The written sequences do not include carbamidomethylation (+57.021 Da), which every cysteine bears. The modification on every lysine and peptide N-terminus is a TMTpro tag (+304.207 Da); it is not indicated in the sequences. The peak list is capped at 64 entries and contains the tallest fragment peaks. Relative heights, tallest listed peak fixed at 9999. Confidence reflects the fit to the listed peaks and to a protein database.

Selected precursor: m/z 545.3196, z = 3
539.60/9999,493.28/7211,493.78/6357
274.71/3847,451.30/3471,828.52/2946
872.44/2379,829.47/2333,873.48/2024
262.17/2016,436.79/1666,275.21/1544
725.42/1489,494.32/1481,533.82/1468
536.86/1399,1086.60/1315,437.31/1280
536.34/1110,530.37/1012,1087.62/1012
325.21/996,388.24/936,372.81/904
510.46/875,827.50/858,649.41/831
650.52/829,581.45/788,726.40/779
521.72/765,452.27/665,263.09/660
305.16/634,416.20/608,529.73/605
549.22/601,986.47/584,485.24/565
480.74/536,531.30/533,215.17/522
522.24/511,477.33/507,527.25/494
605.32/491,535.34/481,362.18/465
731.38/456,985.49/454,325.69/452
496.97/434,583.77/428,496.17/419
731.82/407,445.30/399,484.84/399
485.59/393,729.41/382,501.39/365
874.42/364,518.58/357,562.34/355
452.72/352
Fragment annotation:
mz,ion
451.30,y1 +K
274.71,y2²⁺ +P
649.41,y3 +T
325.21,y3²⁺
536.86,y6²⁺ +YFL
362.18,b1 +G
562.34,b3 +AE
725.42,b4 +Y
872.44,b5 +F
436.79,b5²⁺
985.49,b6 +L
493.28,b6²⁺
1086.60,b7 +T
530.37,y2-H2O
372.81,y4-H2O²⁺
539.60,prec-H2O³⁺
452.27,y1 M+1
726.40,b4 M+1
1087.62,b7 M+1
Best candidate: GAEYFLTPK
Confidence: secure, 99%
Modifications: only the fixed ones
Chemical formula: C65[13C]14H122N12[15N]4O20
Monoisotopic mass: 1632.9372 Da
Precursor mass error: -0.2 ppm
Taxon: Streptomyces formicae
Observed mass: 1632.937 Da
Order not fixed by the main ion series: A2-E3

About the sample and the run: Organism of origin: Streptomyces formicae. The sample: material: whole-cell biomass; medium: SFM agar; time: 5 days growth. Enzyme used for proteolysis: trypsin. MS/MS on Orbitrap Eclipse, fragmentation by CID. Fragments were measured at unit resolution, so match them within 0.5 m/z.